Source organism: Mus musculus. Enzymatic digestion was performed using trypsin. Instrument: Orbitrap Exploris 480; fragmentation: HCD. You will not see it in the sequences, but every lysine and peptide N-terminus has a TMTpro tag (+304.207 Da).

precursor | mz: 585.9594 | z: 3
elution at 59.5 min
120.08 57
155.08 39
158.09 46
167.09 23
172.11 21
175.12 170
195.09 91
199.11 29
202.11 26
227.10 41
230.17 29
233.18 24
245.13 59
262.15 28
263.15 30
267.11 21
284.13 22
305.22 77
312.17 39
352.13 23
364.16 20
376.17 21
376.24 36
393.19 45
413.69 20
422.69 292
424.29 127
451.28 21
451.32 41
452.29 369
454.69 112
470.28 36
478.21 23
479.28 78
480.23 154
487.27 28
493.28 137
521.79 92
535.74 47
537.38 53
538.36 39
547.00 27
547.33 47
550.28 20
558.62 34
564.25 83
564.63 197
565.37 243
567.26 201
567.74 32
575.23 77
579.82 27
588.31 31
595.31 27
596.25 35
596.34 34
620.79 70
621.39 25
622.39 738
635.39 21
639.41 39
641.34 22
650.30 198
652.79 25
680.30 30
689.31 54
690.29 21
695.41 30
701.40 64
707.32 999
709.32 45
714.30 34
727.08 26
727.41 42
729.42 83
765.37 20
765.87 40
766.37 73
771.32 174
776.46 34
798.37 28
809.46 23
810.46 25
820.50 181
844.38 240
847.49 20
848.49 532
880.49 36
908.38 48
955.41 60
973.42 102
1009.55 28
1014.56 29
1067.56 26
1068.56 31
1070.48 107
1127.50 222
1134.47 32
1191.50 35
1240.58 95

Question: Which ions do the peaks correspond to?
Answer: 707.32: y(7)-CH4SO; 622.39: b(3); 848.49: b(5); 452.29: b(1); 422.69: y(8)-CH4SO^2+; 565.37: b(2); 844.38: y(8)-CH4SO; 1127.50: y(11)-CH4SO; 567.26: y(5); 650.30: y(6)-CH4SO; 564.63: parent-CH4SO^3+; 820.50: a(5); 771.32: y(7); 175.12: y(1); 480.23: y(4); 493.28: b(6)^2+; 424.29: a(1); 454.69: y(8)^2+; 1070.48: y(10)-CH4SO; 973.42: y(9)-CH4SO; 1240.58: y(12)-CH4SO; 521.79: b(7)^2+; 195.09: internal HG; 564.25: y(11)-CH4SO^2+; 305.22: intact tag; 620.79: y(12)-CH4SO^2+; 245.13: y(2)-NH3; 120.08: imm. F; 537.38: a(2); 908.38: y(8); 535.74: y(10)-CH4SO^2+; 158.09: y(1)-NH3; 393.19: y(3); 227.10: internal PE; 155.08: internal GP; 596.25: y(11)^2+; 1191.50: y(11); 714.30: y(6); 567.74: y(10)^2+; 1134.47: y(10); 199.11: internal PE-CO; 262.15: y(2); 595.31: b(8)^2+; 652.79: y(12)^2+; 167.09: internal HG-CO; 284.13: internal GPE; 267.11: internal EH; 376.17: y(3)-NH3; 364.16: internal PEH

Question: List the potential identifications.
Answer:
1. FLGPEHGM[+15.9949]SSMSR, 0.99

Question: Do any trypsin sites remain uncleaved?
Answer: No, none.

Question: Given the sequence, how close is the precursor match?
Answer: Theory gives m/z 585.9541; the error is then +9.0 ppm.

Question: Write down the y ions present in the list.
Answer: y1, y2, y3, y4, y5, y6, y7, y8, y10, y11 and y12.